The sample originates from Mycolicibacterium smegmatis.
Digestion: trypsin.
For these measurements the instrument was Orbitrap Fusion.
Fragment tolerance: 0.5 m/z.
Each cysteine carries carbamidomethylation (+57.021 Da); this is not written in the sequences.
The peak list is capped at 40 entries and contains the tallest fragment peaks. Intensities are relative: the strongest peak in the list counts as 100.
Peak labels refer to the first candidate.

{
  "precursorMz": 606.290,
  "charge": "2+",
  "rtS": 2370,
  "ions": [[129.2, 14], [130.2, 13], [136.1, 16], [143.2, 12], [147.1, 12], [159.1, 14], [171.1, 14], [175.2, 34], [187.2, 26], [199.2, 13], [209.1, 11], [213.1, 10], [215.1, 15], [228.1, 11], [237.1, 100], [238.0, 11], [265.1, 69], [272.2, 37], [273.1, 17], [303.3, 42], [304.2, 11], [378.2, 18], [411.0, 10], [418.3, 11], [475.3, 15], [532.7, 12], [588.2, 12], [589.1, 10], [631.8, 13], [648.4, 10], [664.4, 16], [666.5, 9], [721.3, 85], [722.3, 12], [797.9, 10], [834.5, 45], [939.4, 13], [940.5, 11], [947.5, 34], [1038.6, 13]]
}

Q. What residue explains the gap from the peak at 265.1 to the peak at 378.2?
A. Delta = 113.1; match: leucine or isoleucine (L/I) (residue mass 113.1).

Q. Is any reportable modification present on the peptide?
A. Negative.

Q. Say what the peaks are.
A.
imm(Y): 136.1
y1+: 175.2
a2+: 237.1
b2+: 265.1
y2+: 304.2
b3+: 378.2
y5+: 664.4
y6+: 721.3
y6+ isotope: 722.3
y7+: 834.5
y8+: 947.5

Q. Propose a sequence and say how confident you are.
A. TYLIGAECER
P(correct): 99%